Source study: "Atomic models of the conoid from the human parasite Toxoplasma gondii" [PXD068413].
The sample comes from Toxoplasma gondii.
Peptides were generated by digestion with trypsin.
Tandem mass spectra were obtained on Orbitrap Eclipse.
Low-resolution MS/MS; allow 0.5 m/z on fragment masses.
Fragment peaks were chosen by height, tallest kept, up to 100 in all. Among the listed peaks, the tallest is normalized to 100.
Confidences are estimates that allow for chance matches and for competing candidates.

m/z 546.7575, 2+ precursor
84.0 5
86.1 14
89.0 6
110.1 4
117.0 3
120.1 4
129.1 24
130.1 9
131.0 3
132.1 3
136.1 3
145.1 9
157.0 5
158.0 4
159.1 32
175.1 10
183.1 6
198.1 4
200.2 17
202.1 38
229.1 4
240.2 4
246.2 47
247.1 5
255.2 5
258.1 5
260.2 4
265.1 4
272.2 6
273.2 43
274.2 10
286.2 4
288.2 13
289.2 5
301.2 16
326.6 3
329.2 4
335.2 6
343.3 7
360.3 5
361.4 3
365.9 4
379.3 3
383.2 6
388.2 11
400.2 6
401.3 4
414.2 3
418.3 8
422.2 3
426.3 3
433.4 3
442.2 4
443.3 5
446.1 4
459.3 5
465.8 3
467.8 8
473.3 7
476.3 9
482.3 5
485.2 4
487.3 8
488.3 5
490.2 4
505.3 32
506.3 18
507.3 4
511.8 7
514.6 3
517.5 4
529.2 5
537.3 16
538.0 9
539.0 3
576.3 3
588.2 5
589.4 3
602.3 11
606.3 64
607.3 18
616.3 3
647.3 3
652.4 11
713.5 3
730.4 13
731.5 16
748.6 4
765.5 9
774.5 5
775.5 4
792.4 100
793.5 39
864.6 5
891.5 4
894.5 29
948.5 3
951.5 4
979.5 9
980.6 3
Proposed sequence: SGGVWTSGDAR (99%)
Calculated mass: 1091.4996 Da | Precursor error: +0.8 ppm | Bond coverage: 8 of 10 | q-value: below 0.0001 | Measured neutral mass: 1091.500 Da
Labelled peaks:
117.0 a2
145.1 b2
159.1 immonium W
175.1 y1
202.1 b3
229.1 y2-17
246.2 y2
273.2 a4
301.2 b4
400.2 y4-18
418.3 y4
487.3 b5
505.3 y5
538.0 precursor-18^2
606.3 y6
607.3 y6 iso1
774.5 y7-18
792.4 y7
793.5 y7 iso1
891.5 y8
948.5 y9